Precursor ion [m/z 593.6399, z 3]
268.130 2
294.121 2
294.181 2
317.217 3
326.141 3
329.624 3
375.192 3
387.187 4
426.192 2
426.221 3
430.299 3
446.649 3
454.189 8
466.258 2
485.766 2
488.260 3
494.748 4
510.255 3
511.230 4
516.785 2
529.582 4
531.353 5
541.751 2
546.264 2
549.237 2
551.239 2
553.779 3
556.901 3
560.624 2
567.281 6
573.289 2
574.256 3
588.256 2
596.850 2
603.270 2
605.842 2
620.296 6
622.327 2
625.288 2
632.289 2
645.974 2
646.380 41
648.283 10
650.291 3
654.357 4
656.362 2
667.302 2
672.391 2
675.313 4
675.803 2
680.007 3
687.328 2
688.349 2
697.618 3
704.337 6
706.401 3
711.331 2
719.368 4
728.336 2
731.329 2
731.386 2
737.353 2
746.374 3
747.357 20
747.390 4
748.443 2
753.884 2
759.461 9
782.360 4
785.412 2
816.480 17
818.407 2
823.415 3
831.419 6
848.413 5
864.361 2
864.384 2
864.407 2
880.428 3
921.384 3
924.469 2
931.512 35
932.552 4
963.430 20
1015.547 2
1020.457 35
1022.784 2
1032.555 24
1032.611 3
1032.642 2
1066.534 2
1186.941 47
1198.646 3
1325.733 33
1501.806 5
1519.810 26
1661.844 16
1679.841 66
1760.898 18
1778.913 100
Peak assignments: 317.22 y3 +GLK, 430.30 y4 +L, 531.35 y5 +T, 646.38 y6 +D, 759.46 y7 +I, 816.48 y8 +G, 931.51 y9 +D, 466.26 y9++, 1032.56 y10 +T, 516.79 y10++, 1325.73 y13 +PPV, 1519.81 y15 +GH, 1679.84 y16 +C(cam), 454.19 b4, 551.24 b5 +P, 648.28 b6 +P, 747.36 b7 +V, 848.41 b8 +T, 963.43 b9 +D, 1020.46 b10 +G, 567.28 b11++ +I, 675.31 b13++ +DT, 1015.55 y10-NH3, 605.84 y12-H2O++, 654.36 y13-H2O++, 1501.81 y15-H2O, 1661.84 y16-H2O, 831.42 y16-H2O++, 426.19 a4, 620.30 a6, 719.37 a7, 1778.91 prec, 294.18 internal PPV, 387.19 internal TDGI, 510.26 internal PPVTD
Top candidate: VC(cam)GHPPVTDGIDTLGLK, probability 0.99
Modified residues: carbamidomethylation on C2
Monoisotopic mass: 1777.9033 Da
Intensity explained: 70%
Cleavages seen: 13 of 16
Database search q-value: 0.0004
Protein match: Beta-2-glycoprotein 1 (APOH, A0A060WFS6)

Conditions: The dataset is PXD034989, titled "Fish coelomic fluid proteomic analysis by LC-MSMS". Sample details: organism: Oncorhynchus mykiss. The digestion used trypsin. Acquisition instrument: timsTOF Pro.